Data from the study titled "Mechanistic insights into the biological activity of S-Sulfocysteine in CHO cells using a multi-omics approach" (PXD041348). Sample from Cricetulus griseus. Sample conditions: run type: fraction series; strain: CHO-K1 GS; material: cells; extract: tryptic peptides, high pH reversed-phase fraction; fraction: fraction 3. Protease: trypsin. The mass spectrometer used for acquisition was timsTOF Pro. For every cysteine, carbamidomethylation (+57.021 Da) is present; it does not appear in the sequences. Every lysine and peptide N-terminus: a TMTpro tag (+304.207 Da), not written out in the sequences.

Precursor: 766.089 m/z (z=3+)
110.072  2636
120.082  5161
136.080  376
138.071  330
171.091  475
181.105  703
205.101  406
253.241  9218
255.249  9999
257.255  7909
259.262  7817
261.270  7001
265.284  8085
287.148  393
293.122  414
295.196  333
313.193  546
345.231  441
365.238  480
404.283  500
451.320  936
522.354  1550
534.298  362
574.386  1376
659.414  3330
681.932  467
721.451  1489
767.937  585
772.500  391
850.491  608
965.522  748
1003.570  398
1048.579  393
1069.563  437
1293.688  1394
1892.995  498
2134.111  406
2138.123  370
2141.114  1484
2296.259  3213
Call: VGLFEDTNLCAIHAK
Probability: 70%
Alternative assignments: VGLFEDTNLCALHAK (prob. 25%)
Measured neutral mass: 2295.245 Da
Interpreted peaks (best match):
  120.08 imm. F
  659.41 y3
  2296.26 precursor
  110.07 imm. H
  522.35 y2
  721.45 b4
  1293.69 b9
  574.39 b3
  451.32 y1
  965.52 b6
  850.49 b5
  404.28 b1
  1893.00 y14
  1003.57 y6
  1048.58 b7-H2O
  772.50 y4